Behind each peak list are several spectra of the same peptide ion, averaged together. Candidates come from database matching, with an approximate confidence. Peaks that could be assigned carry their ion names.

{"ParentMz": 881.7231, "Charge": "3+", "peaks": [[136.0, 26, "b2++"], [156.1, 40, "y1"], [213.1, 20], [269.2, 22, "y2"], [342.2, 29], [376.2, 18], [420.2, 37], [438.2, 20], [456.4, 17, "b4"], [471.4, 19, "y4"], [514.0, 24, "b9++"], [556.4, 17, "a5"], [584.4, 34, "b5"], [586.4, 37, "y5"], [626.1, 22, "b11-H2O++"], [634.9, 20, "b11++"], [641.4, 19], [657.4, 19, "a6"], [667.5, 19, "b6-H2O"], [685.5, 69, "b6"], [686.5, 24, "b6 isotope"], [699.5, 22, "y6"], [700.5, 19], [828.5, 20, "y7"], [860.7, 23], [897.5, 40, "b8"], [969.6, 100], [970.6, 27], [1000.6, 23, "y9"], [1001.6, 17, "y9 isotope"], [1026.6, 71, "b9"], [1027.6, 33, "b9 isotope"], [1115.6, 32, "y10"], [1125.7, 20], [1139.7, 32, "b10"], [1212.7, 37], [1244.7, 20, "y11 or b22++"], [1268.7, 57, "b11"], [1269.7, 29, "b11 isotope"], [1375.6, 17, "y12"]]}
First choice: LRGEQTPDELEMEDGDEIDAMLH
Certainty: 0.99
Molecular formula: C108H171N29O44S2; Calculated mass: 2642.1476 Da; Share of listed intensity explained: 69%; Residues the ladder does not order: L1-R2, G3-E4, P7-D8, M12-E13, G15-D16, A20-M21

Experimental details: Taxon: Zea mays. How were the ions fragmented? By HCD. MS2 resolution: low (0.5 m/z tolerance).